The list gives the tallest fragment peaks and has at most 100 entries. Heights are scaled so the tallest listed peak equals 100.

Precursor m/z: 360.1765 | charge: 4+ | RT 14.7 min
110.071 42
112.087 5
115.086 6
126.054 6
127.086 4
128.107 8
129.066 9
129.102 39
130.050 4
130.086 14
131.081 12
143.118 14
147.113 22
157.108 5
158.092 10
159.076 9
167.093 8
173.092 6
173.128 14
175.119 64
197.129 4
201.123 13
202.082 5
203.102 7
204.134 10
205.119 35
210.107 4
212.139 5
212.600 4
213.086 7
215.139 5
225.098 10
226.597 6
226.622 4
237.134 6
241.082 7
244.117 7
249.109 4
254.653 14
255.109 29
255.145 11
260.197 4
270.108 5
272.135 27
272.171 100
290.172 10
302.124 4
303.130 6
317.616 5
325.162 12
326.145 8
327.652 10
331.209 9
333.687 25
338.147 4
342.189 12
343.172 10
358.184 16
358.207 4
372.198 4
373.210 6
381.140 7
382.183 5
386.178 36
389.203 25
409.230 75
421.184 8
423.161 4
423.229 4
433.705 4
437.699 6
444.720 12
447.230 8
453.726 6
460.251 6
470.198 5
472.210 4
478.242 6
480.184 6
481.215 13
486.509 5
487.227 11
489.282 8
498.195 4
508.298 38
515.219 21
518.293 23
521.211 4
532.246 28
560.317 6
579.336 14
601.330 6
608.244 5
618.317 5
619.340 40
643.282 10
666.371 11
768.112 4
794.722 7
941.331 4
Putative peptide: N(+0.98)RNEQESAVHPR, 98%
Mods: deamidation on N1 | Elemental formula: C57H92N22O22 | Matched intensity: 53% | Bond coverage: 10 of 11 | Species: Homo sapiens
Fragment assignments: 175.119 -> y1+; 272.171 -> y2+; 409.230 -> y3+; 205.119 -> y3++; 508.298 -> y4+; 254.653 -> y4++; 579.336 -> y5+; 290.172 -> y5++; 666.371 -> y6+; 333.687 -> y6++; 272.135 -> b2+; 386.178 -> b3+; 515.219 -> b4+; 643.282 -> b5+; 157.108 -> y1-H2O+; 158.092 -> y1-NH3+; 255.145 -> y2-NH3+; 389.203 -> y7-H2O++; 453.726 -> y8-NH3++; 255.109 -> b2-NH3+; 498.195 -> b4-NH3+; 249.109 -> b4-H2O++; 358.184 -> a3+; 487.227 -> a4+; 131.081 -> int(SA-CO); 159.076 -> int(SA); 237.134 -> int(VH); 110.071 -> H immonium; 112.087 -> R-NH3 immonium

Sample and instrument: The sample derives from Homo sapiens. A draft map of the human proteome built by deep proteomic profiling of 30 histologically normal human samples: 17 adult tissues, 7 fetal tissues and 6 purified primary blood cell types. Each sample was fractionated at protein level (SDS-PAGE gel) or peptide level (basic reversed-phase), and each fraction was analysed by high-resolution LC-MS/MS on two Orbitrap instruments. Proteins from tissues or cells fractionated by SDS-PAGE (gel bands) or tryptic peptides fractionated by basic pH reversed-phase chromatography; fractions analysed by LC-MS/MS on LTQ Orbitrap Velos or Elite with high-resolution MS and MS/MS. Recorded for this sample: clinical group: histologically normal; time: adult; material: platelets; extract: SDS-PAGE gel protein fractionation; method: gel fractionation, LTQ Orbitrap Elite; fraction: 10. The digestion used trypsin. Fragmentation was done with HCD.